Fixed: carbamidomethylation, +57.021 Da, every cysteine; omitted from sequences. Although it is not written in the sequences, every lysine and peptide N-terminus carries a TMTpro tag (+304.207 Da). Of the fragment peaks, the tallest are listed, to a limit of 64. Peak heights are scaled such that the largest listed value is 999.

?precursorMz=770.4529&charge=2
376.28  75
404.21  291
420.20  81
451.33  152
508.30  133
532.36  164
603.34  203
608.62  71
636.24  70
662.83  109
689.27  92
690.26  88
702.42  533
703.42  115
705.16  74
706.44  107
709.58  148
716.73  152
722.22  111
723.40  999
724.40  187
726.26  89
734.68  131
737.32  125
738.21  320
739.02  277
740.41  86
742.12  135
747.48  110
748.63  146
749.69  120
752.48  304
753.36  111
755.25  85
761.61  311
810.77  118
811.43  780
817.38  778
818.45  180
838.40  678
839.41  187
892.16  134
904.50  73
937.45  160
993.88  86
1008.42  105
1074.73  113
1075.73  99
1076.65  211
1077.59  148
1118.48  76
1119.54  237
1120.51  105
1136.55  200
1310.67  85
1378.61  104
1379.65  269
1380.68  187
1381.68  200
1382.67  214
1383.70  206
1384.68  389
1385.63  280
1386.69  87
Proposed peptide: VQAVN[Deamidated]SQGK (high, 99%)
Explained intensity: 47%
Cleavages seen: 8 of 8
Order not shown by the fragments: none
Assigned peaks:
| m/z | ion |
|---|---|
| 451.33 | y1 |
| 508.30 | y2 |
| 636.24 | y3 |
| 723.40 | y4 |
| 838.40 | y5 |
| 937.45 | y6 |
| 1008.42 | y7 |
| 1136.55 | y8 |
| 404.21 | b1 |
| 532.36 | b2 |
| 603.34 | b3 |
| 702.42 | b4 |
| 817.38 | b5 |
| 904.50 | b6 |
| 1118.48 | y8-18 |
| 1119.54 | y8-17 |
| 376.28 | a1 |
| 761.61 | p-18^2 |
| 703.42 | b4 13C |
| 724.40 | y4 13C |
| 818.45 | b5 13C |
| 839.41 | y5 13C |
| 1120.51 | y8-17 13C |

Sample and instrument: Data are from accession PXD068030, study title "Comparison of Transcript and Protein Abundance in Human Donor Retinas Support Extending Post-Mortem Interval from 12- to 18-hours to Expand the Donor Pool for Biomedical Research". The sample was sourced from Homo sapiens. Sample details: material: retina (macular punch inferior to fovea); mixed in multiplex: post-mortem interval 12 h and 18 h, 7 donors; fraction: high pH fraction 23% acetonitrile. Protease for the digest: trypsin. Instrument: Orbitrap Eclipse (fragmentation by CID). Low-resolution MS/MS; allow 0.5 m/z on fragment masses.